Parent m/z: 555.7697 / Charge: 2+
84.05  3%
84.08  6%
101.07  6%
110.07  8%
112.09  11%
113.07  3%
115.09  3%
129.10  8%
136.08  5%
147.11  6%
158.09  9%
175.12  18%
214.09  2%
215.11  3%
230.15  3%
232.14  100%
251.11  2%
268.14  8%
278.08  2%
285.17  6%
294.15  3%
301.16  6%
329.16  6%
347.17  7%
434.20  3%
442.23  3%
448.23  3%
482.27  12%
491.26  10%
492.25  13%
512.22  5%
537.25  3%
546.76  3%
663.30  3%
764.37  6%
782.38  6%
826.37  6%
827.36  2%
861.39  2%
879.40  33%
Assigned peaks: 84.05 = imm(Q-NH3); 101.07 = a1; 112.09 = imm(R-NH3); 136.08 = imm(Y); 158.09 = y1-NH3; 175.12 = y1; 215.11 = y2-NH3; 232.14 = y2; 268.14 = b2-NH3; 285.17 = b2; 329.16 = y3-H2O; 347.17 = y3; 434.20 = y4; 448.23 = b3; 546.76 = p-H2O^2; 663.30 = y6; 764.37 = b6; 826.37 = y7; 861.39 = b7-H2O; 879.40 = b7
ID: QRYTQSN(deam)GR (99%)
PTMs: deamidation on N7; Elemental formula: C44H71N17O17; Calculated mass: 1109.5214 Da; Share of listed intensity explained: 69%; Backbone bonds with an ion: 6 of 8; Protein match: Proteasome subunit alpha type-7 (PSMA7, O14818); Position in protein: 116-124; Species: Homo sapiens; Measured neutral mass: 1109.525 Da

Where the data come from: Species of origin: Homo sapiens. Enzyme: trypsin. The method of fragmentation was HCD.